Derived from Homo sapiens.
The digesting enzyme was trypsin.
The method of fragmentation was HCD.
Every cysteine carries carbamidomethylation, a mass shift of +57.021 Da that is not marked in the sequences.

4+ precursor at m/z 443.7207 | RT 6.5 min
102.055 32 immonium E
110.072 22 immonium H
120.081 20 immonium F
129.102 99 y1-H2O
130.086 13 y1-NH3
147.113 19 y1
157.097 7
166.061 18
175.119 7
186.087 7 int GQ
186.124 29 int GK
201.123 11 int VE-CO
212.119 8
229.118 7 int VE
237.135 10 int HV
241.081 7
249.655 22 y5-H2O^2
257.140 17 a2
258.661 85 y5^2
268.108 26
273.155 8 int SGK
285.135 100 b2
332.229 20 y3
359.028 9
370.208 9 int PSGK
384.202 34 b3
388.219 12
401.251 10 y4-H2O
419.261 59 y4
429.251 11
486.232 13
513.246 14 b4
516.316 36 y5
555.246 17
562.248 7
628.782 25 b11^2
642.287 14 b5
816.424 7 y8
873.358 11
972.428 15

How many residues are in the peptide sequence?
The peptide has 16 residues.

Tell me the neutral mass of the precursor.
From (m/z − 1.00728) × 4 we get 1770.854 Da.

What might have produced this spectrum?
FHVEEEGKGQDPSGKK [firm]

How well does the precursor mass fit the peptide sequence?
Expected m/z 443.7207; deviation 0.0 ppm.

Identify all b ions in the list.
b2, b3, b4, b5 and b11.